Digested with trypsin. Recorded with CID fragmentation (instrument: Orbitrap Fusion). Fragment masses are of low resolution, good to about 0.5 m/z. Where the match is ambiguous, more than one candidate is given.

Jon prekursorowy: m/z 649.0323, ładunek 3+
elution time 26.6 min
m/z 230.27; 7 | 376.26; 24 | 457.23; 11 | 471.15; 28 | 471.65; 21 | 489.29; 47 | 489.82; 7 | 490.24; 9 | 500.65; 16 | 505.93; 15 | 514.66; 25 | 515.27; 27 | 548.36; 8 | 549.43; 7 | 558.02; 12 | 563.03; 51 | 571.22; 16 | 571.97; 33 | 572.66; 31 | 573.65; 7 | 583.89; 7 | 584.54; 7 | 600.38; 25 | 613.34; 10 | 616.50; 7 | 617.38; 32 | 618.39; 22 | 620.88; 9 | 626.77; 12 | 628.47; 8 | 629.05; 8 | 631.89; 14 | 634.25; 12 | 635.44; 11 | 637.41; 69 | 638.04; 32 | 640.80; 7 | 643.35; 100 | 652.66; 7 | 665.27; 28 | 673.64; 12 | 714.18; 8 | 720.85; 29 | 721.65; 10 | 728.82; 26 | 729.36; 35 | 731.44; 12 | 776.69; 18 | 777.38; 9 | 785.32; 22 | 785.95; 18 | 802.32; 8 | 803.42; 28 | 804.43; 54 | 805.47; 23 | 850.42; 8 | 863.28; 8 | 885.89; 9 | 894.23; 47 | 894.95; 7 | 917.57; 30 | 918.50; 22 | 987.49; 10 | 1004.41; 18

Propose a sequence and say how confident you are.
[TMT6plex]-LTTC[Carbamidomethyl]VHSNWQLK[TMT6plex] (99%)

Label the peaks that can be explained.
376.26 = y(1)+, 489.29 = y(2)+, 617.38 = y(3)+, 803.42 = y(4)+, 917.57 = y(5)+, 1004.41 = y(6)+, 571.22 = y(7)++, 620.88 = y(8)++, 804.43 = b(5)+, 471.15 = b(6)++, 515.27 = b(7)++, 571.97 = b(8)++, 665.27 = b(9)++, 729.36 = b(10)++, 785.32 = b(11)++, 600.38 = y(3)-NH3+, 987.49 = y(6)-NH3+, 505.93 = b(7)-H2O++, 643.35 = precursor-H2O+++, 805.47 = b(5)+ isotope, 918.50 = y(5)+ isotope

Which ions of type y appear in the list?
y1, y2, y3, y4, y5, y6, y7 and y8.